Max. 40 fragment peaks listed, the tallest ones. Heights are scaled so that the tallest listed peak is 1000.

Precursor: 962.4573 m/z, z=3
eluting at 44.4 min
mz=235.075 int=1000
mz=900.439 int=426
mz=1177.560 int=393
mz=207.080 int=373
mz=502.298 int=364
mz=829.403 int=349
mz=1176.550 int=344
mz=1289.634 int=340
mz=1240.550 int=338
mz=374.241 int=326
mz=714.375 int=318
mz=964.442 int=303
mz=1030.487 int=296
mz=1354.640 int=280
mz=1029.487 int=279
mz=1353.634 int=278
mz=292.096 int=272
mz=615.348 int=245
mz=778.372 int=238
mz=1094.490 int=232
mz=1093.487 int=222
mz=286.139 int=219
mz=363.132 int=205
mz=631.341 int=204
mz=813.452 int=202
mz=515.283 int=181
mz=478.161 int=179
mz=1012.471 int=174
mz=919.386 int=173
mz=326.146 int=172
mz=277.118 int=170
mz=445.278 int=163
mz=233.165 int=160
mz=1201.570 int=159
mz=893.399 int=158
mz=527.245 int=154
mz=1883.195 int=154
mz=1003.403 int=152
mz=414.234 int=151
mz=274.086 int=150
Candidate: M[Oxidation]SGADLEQASLKDAVLFEADM[Oxidation]EGANLK 99%
PTMs: oxidation on M1 and oxidation on M21; Formula: C121H197N31O46S2; Share of listed intensity explained: 85%; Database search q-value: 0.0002; Source protein: Pentapeptide repeat family protein (CT2067, Q8KAT8); Residues: 145-171; Taxon: Chlorobaculum tepidum; Neutral mass: 2884.350 Da; Residues whose order the peaks leave open: M1-S2, L6-A9, S10-V15, N25-K27
Fragment matches: 374.241 (y3) | 445.278 (y4) | 502.298 (y5) | 631.341 (y6) | 778.372 (y7) | 893.399 (y8) | 964.442 (y9) | 1093.487 (y10) | 1240.550 (y11) | 1353.634 (y12) | 235.075 (b2) | 292.096 (b3) | 363.132 (b4) | 478.161 (b5) | 919.386 (b9) | 714.375 (y7-CH4SO) | 829.403 (y8-CH4SO) | 900.439 (y9-CH4SO) | 1029.487 (y10-CH4SO) | 1176.550 (y11-CH4SO) | 1289.634 (y12-CH4SO) | 274.086 (b3-H2O) | 527.245 (b6-CH4SO) | 207.080 (a2) | 277.118 (int FE) | 286.139 (int DAV) | 414.234 (int KDAV) | 1030.487 (y10-CH4SO isotope) | 1094.490 (y10 isotope) | 1177.560 (y11-CH4SO isotope) | 1354.640 (y12 isotope)

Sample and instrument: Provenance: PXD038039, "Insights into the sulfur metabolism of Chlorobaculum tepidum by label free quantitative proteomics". Sample: Chlorobaculum tepidum TLS. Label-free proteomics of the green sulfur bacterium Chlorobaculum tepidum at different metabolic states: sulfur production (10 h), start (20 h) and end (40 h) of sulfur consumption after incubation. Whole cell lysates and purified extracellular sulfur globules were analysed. The sample: material: extracellular sulfur globules; time: 40 hours post incubation. Digestion of the proteins employed trypsin. How were the ions fragmented? By HCD.